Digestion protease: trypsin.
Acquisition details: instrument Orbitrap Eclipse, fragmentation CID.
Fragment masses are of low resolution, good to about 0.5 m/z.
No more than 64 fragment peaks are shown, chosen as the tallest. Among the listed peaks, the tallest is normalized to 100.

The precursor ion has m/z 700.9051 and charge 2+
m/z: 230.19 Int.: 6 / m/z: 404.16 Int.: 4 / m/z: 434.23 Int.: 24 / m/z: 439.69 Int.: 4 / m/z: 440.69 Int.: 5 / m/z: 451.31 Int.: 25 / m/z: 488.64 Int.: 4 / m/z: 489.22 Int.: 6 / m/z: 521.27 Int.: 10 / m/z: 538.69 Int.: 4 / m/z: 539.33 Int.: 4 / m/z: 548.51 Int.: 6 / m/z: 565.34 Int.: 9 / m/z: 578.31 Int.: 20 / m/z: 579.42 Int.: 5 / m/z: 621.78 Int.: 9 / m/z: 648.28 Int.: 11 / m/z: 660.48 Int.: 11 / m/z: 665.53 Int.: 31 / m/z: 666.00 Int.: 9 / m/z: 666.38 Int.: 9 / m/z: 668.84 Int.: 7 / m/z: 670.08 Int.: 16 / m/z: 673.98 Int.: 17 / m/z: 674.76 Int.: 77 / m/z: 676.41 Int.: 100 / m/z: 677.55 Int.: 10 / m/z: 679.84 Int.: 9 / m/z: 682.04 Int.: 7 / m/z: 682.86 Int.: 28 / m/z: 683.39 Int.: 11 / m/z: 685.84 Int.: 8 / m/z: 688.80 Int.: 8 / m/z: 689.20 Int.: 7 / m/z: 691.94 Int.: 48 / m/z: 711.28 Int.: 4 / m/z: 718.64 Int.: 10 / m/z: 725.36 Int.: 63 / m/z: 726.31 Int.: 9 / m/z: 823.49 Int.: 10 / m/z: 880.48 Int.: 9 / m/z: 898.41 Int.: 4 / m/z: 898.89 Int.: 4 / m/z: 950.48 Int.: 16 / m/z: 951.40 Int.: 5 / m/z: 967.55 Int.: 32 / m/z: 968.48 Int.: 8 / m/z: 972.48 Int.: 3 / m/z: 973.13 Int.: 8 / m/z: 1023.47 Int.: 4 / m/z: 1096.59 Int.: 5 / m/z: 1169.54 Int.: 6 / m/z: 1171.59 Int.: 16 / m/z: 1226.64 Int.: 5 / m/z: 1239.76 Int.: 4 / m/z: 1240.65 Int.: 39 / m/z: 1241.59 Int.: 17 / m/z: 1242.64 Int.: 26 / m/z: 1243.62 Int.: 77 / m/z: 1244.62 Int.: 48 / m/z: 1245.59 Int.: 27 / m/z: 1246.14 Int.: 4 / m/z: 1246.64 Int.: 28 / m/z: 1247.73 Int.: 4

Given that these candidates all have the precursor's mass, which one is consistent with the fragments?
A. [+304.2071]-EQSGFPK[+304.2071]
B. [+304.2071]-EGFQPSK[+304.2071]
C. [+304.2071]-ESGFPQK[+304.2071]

C, that is, [+304.2071]-ESGFPQK[+304.2071]. The matched b and y ions number 5 for A, 5 for B and 11 for C.

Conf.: 0.99
Annotation: 434.23 [b1] | 440.69 [y5++] | 451.31 [y1] | 521.27 [b2] | 578.31 [b3] | 579.42 [y2] | 676.41 [y3] | 677.55 [y3 isotope] | 691.94 [precursor-H2O++] | 725.36 [b4] | 726.31 [b4 isotope] | 823.49 [y4] | 880.48 [y5] | 950.48 [b6] | 951.40 [b6 isotope] | 967.55 [y6] | 968.48 [y6 isotope]